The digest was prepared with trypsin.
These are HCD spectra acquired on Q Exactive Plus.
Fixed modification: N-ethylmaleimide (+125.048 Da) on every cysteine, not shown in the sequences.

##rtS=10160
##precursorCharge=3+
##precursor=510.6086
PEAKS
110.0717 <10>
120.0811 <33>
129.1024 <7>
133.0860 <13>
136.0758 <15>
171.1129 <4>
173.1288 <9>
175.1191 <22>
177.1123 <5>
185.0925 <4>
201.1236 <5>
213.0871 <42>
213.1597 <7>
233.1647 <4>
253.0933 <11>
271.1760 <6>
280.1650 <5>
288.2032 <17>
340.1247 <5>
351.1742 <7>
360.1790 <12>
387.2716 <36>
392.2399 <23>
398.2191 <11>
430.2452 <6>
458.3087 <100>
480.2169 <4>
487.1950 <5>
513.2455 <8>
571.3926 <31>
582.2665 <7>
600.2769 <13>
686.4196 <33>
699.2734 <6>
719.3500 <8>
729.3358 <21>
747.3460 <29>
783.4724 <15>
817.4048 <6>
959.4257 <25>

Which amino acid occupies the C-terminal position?
Arginine, written R.

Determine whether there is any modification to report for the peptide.
Nope.

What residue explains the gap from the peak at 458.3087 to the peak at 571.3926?
It works out to 113.0839, which fits leucine or isoleucine (L/I) (residue mass 113.0841).

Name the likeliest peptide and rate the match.
FIHDSFPDIAVLR 0.99

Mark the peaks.
110.0717 -> immonium H | 120.0811 -> immonium F | 171.1129 -> internal-AV | 175.1191 -> y1+ | 185.0925 -> internal-PD-CO | 213.0871 -> internal-PD | 213.1597 -> internal-VL | 233.1647 -> a2+ | 253.0933 -> internal-HD | 271.1760 -> y2-NH3+ | 288.2032 -> y2+ | 340.1247 -> internal-HDS | 387.2716 -> y3+ | 392.2399 -> y7++ | 398.2191 -> b3+ | 458.3087 -> y4+ | 480.2169 -> b8++ | 487.1950 -> internal-HDSF | 513.2455 -> b4+ | 571.3926 -> y5+ | 582.2665 -> b5-H2O+ | 600.2769 -> b5+ | 686.4196 -> y6+ | 719.3500 -> a6+ | 729.3358 -> b6-H2O+ | 747.3460 -> b6+ | 783.4724 -> y7+ | 959.4257 -> b8+

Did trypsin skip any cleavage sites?
No, none.

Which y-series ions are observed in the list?
y1, y2, y3, y4, y5, y6 and y7.

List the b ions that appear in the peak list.
b3, b4, b5, b6 and b8.

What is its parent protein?
RE03681p (Q6AWL1), residues 786 to 798; number of other genes with the same peptide: 1.